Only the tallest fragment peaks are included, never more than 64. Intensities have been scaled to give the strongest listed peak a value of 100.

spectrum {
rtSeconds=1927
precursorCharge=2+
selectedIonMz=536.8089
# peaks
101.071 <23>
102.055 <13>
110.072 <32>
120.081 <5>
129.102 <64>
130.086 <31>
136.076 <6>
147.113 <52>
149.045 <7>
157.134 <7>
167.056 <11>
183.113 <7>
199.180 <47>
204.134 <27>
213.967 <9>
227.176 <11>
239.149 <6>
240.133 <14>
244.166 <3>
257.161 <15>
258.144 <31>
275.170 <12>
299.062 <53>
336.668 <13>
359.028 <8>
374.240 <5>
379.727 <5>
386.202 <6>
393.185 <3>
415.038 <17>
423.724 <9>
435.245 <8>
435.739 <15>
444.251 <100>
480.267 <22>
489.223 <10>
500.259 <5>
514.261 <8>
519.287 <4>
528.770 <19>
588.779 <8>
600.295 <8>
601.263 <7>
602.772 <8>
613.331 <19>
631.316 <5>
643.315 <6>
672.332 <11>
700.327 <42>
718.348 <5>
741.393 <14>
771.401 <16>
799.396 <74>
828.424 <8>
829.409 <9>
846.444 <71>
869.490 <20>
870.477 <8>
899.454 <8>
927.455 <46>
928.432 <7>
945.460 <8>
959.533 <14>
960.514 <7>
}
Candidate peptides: {"LLGNIRSDGK": "50%"}
Neutral mass: 1071.603 Da
Interpreted peaks:
147.113,y1
204.134,y2
846.444,y8
423.724,y8(2+)
959.533,y9
480.267,y9(2+)
227.176,b2
869.490,b8
435.245,b8(2+)
129.102,y1-H2O
130.086,y1-NH3
828.424,y8-H2O
829.409,y8-NH3
199.180,a2

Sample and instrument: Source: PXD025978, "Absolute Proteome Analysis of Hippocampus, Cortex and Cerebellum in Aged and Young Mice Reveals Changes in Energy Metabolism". This sample is of Mus musculus origin. Digestion of the proteins employed trypsin. Fragmentation was carried out by HCD, with Q Exactive HF as the instrument.